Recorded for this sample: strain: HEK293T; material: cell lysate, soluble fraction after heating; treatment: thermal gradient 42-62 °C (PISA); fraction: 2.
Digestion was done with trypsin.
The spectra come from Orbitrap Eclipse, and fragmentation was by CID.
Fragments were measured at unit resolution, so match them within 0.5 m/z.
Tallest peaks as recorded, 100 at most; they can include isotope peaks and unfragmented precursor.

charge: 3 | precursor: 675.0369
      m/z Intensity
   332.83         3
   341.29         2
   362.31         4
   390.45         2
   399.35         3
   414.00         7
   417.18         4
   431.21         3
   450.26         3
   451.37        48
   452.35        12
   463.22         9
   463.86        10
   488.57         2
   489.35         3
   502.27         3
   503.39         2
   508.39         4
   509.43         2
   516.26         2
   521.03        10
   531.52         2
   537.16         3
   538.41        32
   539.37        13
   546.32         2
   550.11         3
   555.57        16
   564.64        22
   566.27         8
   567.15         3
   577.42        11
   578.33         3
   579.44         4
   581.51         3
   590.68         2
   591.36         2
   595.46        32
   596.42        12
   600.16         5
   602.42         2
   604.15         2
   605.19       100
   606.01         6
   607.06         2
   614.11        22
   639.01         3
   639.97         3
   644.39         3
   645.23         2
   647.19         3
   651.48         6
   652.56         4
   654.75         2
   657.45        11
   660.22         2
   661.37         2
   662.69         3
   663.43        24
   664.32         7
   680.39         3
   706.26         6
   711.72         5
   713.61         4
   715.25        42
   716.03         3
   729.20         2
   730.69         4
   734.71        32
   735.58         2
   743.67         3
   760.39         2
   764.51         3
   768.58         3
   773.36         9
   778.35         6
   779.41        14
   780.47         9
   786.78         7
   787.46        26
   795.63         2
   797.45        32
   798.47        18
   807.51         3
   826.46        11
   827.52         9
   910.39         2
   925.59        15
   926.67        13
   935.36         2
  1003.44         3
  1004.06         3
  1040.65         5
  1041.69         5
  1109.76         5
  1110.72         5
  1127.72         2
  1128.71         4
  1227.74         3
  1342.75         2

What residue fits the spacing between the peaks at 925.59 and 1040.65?
The spacing of 115.06 matches aspartate (D), whose residue mass is 115.03.

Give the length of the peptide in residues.
Length: 14 residues.

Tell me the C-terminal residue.
Lysine, written K.

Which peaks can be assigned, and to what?
y1 at 451.37 | y2 at 538.41 | y3 at 595.46 | y5 at 797.45 | b1 at 362.31 | b3 at 566.27 | b5 at 826.46 | b6 at 925.59 | b7 at 1040.65 | b7 2+ at 521.03 | b8 at 1127.72 | b8 2+ at 564.64 | b9 2+ at 614.11 | b11 2+ at 715.25 | y3-H2O at 577.42 | y5-H2O at 779.41 | b8-H2O 2+ at 555.57 | b9-H2O 2+ at 605.19 | b12-H2O 2+ at 734.71 | y1 13C at 452.35 | y2 13C at 539.37 | b3 13C at 567.15 | y3-H2O 13C at 578.33 | y3 13C at 596.42 | y5 13C at 798.47

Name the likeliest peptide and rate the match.
[TMTpro]-GFGIFVDSVDSGSK[TMTpro] (0.99)

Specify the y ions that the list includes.
y1, y2, y3 and y5.

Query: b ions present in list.
b1, b3, b5, b6, b7, b8, b9 and b11.

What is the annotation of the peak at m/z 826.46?
m/z 826.46: b5, the first 5 residues (GFGIF), charge 1+.